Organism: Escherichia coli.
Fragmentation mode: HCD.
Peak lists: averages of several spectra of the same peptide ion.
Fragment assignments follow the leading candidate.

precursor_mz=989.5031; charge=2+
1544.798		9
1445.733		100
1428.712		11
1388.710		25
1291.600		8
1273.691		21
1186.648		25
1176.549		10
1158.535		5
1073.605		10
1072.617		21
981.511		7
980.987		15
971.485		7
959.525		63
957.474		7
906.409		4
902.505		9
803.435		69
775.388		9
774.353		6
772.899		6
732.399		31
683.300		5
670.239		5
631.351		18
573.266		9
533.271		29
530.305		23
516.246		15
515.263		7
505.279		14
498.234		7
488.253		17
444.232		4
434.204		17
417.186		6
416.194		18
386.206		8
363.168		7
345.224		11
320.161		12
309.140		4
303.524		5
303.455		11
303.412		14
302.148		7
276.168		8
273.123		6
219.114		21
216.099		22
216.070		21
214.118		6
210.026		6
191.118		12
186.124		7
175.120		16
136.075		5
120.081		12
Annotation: 175.120 is y1 +R | 345.224 is y3 +GI | 530.305 is y5 +GQ | 631.351 is y6 +T | 732.399 is y7 +T | 803.435 is y8 +A | 902.505 is y9 +V | 959.525 is y10 +G | 1072.617 is y11 +L | 1186.648 is y12 +N | 1273.691 is y13 +S | 1388.710 is y14 +N(+0.98) | 1445.733 is y15 +G | 1544.798 is y16 +V | 772.899 is y16++ | 219.114 is b2 +AF | 320.161 is b3 +T | 434.204 is b4 +N | 533.271 is b5 +V | 1428.712 is y15-NH3 | 302.148 is b3-H2O | 416.194 is b4-H2O | 515.263 is b5-H2O | 516.246 is b5-NH3 | 573.266 is b6-NH3 | 774.353 is b8-H2O | 1158.535 is b12-NH3 | 191.118 is a2 | 505.279 is a5 | 980.987 is parent-NH3++ | 186.124 is internal NV-CO | 214.118 is internal NV | 216.099 is internal TN | 363.168 is internal FTN | 120.081 is immonium F | 1073.605 is y11 isotope
Top candidate: AFTNVGN(+0.98)SNLGVATTGQGIR
Confidence in the match: 0.99
Chemical formula: C83H136N26O30; Calculated mass: 1976.9916 Da; Matched intensity: 79%